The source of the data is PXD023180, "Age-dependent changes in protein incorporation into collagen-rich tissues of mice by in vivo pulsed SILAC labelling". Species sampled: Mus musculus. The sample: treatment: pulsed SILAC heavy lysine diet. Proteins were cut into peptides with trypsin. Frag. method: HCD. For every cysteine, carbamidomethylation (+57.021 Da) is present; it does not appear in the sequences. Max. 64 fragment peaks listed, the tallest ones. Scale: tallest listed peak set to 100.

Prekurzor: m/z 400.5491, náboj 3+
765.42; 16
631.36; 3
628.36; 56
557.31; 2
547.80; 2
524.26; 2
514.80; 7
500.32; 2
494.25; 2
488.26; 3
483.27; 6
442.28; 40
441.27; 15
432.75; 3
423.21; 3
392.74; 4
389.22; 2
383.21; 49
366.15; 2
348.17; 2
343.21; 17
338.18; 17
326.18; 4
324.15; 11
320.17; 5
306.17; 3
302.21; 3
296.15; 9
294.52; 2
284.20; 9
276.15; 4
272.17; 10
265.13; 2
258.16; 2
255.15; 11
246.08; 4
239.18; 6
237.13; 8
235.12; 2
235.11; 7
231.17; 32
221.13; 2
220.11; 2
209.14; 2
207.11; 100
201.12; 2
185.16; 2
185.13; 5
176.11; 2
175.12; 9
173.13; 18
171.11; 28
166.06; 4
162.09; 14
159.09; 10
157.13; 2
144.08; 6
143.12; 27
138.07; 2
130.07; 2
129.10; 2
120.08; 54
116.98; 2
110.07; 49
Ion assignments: 175.12 (y1); 272.17 (y2); 343.21 (y3); 442.28 (y4); 628.36 (y5); 765.42 (y6); 383.21 (y6++); 432.75 (y7++); 483.27 (y8++); 235.11 (b2); 255.15 (y2-NH3); 326.18 (y3-NH3); 306.17 (y5-NH3++); 547.80 (y9-H2O++); 207.11 (a2); 143.12 (int. VA-CO); 171.11 (int. VA); 173.13 (int. TV-CO); 201.12 (int. TV); 209.14 (int. VH-CO); 237.13 (int. VH); 296.15 (int. HW-CO); 320.17 (int. TVH-H2O); 324.15 (int. HW); 338.18 (int. TVH); 423.21 (int. VHW); 494.25 (int. HWVA); 524.26 (int. TVHW); 110.07 (immonium H); 120.08 (immonium F); 159.09 (immonium W)
Sequence: SFTVHWVAPR
Probability: 0.99
Modifications: none
Precursor mass error: +0.6 ppm
Cleavages seen: 8 of 9
Taxon: Mus musculus